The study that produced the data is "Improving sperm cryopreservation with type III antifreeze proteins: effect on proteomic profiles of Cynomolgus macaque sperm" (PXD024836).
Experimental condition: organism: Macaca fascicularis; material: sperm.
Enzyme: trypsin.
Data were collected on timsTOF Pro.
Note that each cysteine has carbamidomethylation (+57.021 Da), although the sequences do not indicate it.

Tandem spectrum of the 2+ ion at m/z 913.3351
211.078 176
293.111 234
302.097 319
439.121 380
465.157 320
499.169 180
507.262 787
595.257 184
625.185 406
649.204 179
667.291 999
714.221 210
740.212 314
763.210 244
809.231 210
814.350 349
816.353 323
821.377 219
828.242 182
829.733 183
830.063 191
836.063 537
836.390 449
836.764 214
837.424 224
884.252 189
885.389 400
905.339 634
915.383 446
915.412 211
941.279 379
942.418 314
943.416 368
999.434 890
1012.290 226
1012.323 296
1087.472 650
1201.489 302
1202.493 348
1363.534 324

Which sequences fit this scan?
DGEYCDSGGAFCFQGR (prob. 0.99)

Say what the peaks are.
m/z 667.291: y(5)
m/z 999.434: y(9)
m/z 507.262: y(4)
m/z 625.185: b(5)
m/z 885.389: y(7)
m/z 439.121: YCD internal
m/z 941.279: b(9)
m/z 943.416: y(8)+i
m/z 814.350: y(6)
m/z 1202.493: y(11)+i
m/z 465.157: b(4)
m/z 302.097: b(3)
m/z 740.212: b(6)
m/z 942.418: y(8)
m/z 1201.489: y(11)
m/z 1012.323: b(10)
m/z 293.111: EY internal
m/z 809.231: b(7)-H2O
m/z 884.252: b(8)

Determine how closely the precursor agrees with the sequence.
Expected m/z 913.3489; deviation -15.1 ppm.